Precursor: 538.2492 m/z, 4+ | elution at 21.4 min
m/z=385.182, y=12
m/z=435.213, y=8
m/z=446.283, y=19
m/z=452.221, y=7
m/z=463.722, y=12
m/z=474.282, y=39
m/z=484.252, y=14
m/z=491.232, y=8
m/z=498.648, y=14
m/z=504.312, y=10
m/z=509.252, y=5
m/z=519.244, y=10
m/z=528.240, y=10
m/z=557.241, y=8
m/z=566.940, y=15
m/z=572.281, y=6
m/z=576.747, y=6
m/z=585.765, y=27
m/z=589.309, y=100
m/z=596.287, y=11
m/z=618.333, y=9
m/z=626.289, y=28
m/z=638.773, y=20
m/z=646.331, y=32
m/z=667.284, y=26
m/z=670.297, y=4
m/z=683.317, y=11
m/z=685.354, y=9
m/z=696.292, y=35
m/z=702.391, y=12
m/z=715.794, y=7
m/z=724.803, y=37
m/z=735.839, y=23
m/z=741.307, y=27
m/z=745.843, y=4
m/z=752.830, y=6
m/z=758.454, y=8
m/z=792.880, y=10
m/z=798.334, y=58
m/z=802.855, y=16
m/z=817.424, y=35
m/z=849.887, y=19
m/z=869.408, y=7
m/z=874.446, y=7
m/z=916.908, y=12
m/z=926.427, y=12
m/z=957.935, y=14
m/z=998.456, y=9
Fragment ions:
- 589.309: b5
- 474.282: b4
- 724.803: y11 2+
- 817.424: b7
- 626.289: y5
- 585.765: y9 2+
- 741.307: y6
- 667.284: y10 2+
- 849.887: b14 2+
- 702.391: b6
- 463.722: y7 2+
- 926.427: y7
- 528.240: y8 2+
- 519.244: y8-H2O 2+
- 685.354: b6-NH3
- 715.794: y11-H2O 2+
- 452.221: y3
- 576.747: y9-H2O 2+
- 572.281: b5-NH3
First choice: RIGFDLDYDEK(+57.02)DSSYNR
Chance of being right: 0.40
Lower-ranked matches: RIGFDLDYDEKD(+57.02)SSYNR (0.20); RIGFDLDYDE(+57.02)KDSSYNR (0.10)
The doubt is over which residue is modified.
Precursor neutral mass: 2148.968 Da

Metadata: The sample was obtained from Arabidopsis thaliana. The sample: material: rosette leaf, StrepTactin affinity eluate. The protease used was trypsin. Recorded on Q Exactive.